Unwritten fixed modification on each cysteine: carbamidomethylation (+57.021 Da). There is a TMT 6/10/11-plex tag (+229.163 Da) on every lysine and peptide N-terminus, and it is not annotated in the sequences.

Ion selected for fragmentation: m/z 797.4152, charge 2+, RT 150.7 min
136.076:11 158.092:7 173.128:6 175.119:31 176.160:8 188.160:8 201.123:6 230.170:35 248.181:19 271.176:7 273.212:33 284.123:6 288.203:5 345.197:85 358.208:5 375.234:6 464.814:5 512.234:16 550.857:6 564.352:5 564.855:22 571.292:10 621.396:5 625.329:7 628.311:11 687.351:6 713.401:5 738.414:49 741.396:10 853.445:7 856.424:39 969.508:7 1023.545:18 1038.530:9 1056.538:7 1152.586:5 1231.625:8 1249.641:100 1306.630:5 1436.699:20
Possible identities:
  DPEGLDISYSLR	probable
PTMs: only the fixed ones
Formula: C67[13C]4H113N16[15N]O24
Calculated monoisotopic mass: 1592.8249 Da
Explained intensity: 79%
Bonds covered: 11 of 11
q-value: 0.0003
Source protein: Cadherin-17 (CDH17, Q12864)
Location: 592-603
Protein's organism: Homo sapiens
Measured neutral mass: 1592.816 Da
Fragment annotation: 136.076 -> Y immonium, 158.092 -> y1-NH3, 173.128 -> int IS-CO, 175.119 -> y1, 201.123 -> int IS, 230.170 -> cleaved tag, 271.176 -> y2-NH3, 284.123 -> int PEG, 288.203 -> y2, 345.197 -> b1, 358.208 -> y3-NH3, 375.234 -> y3, 512.234 -> int PEGLD, 571.292 -> b3, 625.329 -> y5, 628.311 -> b4, 713.401 -> a5, 738.414 -> y6, 741.396 -> b5, 853.445 -> y7, 856.424 -> b6, 969.508 -> b7, 1023.545 -> y9, 1038.530 -> b8-H2O, 1056.538 -> b8, 1152.586 -> y10, 1231.625 -> y11-H2O, 1249.641 -> y11, 1306.630 -> b10

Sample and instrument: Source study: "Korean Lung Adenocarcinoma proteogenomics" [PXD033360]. In terms of species, the sample is from Homo sapiens. Experimental condition: material: lung tissue; clinical group: never-smoker lung adenocarcinoma without EGFR or ALK alteration; extract: tryptic peptides, high-pH reversed-phase fraction, global proteome; fraction: 23. Protein digestion was performed with trypsin. Instrument and fragmentation method: Q Exactive, HCD.